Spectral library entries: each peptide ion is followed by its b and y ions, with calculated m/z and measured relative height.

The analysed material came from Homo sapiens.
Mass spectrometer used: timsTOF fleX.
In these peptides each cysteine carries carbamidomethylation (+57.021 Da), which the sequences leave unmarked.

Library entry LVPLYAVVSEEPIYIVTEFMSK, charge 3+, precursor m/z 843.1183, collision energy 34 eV
742.344 56 y6
836.911 64 y14++
841.412 45 y7
942.566 29 b9
954.496 100 y8
1071.609 17 b10
1117.560 55 y9
1158.098 100 y20++

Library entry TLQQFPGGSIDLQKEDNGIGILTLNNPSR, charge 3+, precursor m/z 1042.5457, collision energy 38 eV
914.505 55 y8
916.452 15 b9
936.460 42 b17++
964.971 32 b18++
1021.513 96 b19++
1027.589 65 y9
1029.536 13 b10
1049.050 62 y19++
1050.024 68 b20++
1084.611 54 y10
1105.592 83 y20++
1106.566 92 b21++
1149.108 100 y21++
1163.108 36 b22++
1197.695 46 y11
1254.716 63 y12

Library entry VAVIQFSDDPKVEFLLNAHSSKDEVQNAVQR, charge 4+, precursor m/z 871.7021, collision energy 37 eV
860.451 99 b8
898.456 53 y16++
943.496 27 y8
975.478 44 b9
1072.531 100 b10
1093.053 26 y19++

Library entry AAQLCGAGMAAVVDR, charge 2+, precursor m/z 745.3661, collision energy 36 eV
544.255 7 b5
672.313 7 b7
860.375 6 b9
889.456 6 y9
931.412 21 b10
946.477 100 y10
1002.450 18 b11
1101.518 11 b12
1106.508 14 y11
1219.592 3 y12

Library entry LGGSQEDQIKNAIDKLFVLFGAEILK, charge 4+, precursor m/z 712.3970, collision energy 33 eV
799.413 100 b15++
890.535 51 y8
896.024 99 y16++
929.489 71 b17++
960.072 30 y17++
989.603 57 y9
1080.643 57 y19++
1136.671 54 y10

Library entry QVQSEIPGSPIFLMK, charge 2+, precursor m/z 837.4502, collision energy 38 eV
839.426 10 b8
892.496 14 y8
926.458 3 b9
989.549 100 y9
1102.633 29 y10

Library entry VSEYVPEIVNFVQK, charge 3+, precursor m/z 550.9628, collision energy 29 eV
635.351 66 y5
734.420 11 y6
847.504 13 y7
917.461 100 b8
976.546 62 y8
1073.599 13 y9